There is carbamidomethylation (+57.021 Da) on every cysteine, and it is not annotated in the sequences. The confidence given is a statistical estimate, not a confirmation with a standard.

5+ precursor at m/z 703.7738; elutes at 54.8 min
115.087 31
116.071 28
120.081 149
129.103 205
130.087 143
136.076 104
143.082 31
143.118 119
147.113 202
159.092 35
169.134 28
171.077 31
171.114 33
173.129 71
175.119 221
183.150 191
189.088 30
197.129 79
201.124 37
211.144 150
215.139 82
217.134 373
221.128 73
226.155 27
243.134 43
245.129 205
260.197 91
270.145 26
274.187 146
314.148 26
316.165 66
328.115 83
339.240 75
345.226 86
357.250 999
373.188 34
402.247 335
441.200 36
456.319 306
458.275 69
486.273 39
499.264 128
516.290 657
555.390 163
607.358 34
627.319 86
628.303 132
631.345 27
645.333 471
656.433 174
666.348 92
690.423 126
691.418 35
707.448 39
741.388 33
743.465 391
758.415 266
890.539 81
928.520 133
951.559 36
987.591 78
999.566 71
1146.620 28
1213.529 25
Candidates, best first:
  (ac)-LFSSFLCHVAIAGRTCPKPDDLPFSTVVPLK, probability 0.90
Share of listed intensity explained: 39%; Organism: Homo sapiens; Observed mass: 3513.833 Da; Residues the ladder does not order: L1-L22
What each peak is:
115.087 31 n/a
116.071 28 n/a
120.081 149 imm(F)
129.103 205 y1-H2O
130.087 143 y1-NH3
136.076 104 n/a
143.082 31 n/a
143.118 119 n/a
147.113 202 y1
159.092 35 n/a
169.134 28 n/a
171.077 31 n/a
171.114 33 n/a
173.129 71 n/a
175.119 221 n/a
183.150 191 n/a
189.088 30 n/a
197.129 79 n/a
201.124 37 n/a
211.144 150 n/a
215.139 82 n/a
217.134 373 n/a
221.128 73 n/a
226.155 27 n/a
243.134 43 n/a
245.129 205 n/a
260.197 91 y2
270.145 26 n/a
274.187 146 n/a
314.148 26 n/a
316.165 66 n/a
328.115 83 internal PDD
339.240 75 y3-H2O
345.226 86 n/a
357.250 999 y3
373.188 34 n/a
402.247 335 n/a
441.200 36 internal PDDL
456.319 306 y4
458.275 69 n/a
486.273 39 n/a
499.264 128 n/a
516.290 657 n/a
555.390 163 y5
607.358 34 n/a
627.319 86 n/a
628.303 132 n/a
631.345 27 internal PFSTVV
645.333 471 n/a
656.433 174 y6
666.348 92 internal PKPDDL
690.423 126 n/a
691.418 35 n/a
707.448 39 n/a
741.388 33 n/a
743.465 391 y7
758.415 266 n/a
890.539 81 y8
928.520 133 n/a
951.559 36 n/a
987.591 78 y9
999.566 71 n/a
1146.620 28 n/a
1213.529 25 n/a

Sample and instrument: Biological source: Homo sapiens. Ions fragmented via HCD.